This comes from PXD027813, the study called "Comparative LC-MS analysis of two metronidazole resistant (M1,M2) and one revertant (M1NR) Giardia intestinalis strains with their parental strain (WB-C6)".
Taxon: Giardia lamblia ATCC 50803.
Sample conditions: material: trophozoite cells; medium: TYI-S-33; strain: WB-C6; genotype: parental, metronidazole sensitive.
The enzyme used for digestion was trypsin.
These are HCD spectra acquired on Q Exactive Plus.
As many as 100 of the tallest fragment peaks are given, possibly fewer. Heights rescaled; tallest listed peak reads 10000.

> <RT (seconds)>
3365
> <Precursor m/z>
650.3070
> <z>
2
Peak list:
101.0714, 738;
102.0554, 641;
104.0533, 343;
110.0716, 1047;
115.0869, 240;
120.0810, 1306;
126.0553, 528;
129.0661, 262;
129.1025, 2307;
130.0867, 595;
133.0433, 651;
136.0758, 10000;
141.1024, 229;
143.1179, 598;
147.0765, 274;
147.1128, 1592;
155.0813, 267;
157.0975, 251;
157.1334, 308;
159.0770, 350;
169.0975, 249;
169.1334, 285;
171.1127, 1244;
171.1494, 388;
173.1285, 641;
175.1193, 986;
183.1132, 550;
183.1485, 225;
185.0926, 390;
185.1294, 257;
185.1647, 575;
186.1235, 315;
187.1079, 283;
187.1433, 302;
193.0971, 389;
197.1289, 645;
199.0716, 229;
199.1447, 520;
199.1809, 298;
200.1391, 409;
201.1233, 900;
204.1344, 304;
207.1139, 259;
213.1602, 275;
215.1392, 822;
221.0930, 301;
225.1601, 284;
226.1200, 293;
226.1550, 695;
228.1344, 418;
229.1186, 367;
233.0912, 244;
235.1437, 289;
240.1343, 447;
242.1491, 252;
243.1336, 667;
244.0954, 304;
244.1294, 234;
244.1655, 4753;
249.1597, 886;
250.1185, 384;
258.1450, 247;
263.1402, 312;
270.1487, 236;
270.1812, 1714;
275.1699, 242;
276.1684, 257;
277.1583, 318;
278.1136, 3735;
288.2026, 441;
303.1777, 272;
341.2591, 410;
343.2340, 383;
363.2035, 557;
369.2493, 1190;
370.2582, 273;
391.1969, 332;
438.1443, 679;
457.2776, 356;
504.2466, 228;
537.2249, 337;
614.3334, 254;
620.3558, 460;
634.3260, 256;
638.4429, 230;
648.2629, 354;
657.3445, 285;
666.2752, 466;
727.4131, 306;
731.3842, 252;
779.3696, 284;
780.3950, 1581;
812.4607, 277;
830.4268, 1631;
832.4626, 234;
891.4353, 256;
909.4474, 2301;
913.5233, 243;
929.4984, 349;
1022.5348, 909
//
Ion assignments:
y1+ 147.1128
y2+ 244.1655
y3+ 343.2340
y4+ 457.2776
b3+ 278.1136
b4+ 391.1969
y1-H2O+ 129.1025
y1-NH3+ 130.0867
y2-H2O+ 226.1550
a3+ 250.1185
a4+ 363.2035
internal C[+57.0215]YN 438.1443
imm(E) 102.0554
imm(C(cam)) 133.0433
imm(Y) 136.0758
First choice: GGYLEC[+57.0215]YNVPK
Estimated confidence: 98%
Other candidates: none close
PTMs: carbamidomethylation on C6
Molecular formula: C58H86N14O18S
Precursor mass error: +2.2 ppm
Explained intensity: 40%
Bond coverage: 6 of 10
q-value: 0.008